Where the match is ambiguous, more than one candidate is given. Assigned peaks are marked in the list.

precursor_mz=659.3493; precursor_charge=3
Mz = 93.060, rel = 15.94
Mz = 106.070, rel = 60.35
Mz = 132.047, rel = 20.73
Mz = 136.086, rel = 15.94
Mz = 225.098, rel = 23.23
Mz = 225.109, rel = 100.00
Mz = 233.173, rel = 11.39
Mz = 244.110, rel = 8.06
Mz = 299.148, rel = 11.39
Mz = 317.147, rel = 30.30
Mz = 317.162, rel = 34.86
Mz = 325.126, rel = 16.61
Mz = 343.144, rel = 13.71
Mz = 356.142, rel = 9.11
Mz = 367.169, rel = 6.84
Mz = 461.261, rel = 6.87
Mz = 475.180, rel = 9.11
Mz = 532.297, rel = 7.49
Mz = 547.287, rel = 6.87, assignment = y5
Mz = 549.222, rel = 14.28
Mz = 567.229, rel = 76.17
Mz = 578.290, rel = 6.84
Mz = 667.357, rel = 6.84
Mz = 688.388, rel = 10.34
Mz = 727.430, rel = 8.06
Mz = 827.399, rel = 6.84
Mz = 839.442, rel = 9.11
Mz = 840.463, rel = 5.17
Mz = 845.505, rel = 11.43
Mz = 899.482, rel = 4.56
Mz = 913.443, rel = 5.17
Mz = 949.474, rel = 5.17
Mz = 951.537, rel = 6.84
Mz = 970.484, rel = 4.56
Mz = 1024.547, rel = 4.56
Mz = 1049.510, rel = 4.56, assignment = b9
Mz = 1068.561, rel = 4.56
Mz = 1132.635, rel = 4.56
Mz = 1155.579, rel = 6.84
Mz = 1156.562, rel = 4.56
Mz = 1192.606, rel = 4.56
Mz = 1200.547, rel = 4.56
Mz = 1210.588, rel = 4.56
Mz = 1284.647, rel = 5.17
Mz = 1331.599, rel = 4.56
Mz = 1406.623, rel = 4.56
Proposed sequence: SM[+15.9949]TLPSYRPAPLVSGDLR
P(correct): 60%
Other possibilities: ARDIQEAVESC[+57.0215]LTRVTK, probability 10%

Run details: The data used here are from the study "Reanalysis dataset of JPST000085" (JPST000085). Biological source: Homo sapiens. Conditions of this sample: strain: 585A1 induced pluripotent stem cell line; material: cells. The proteins underwent trypsin digestion. Source instrument: TripleTOF 5600.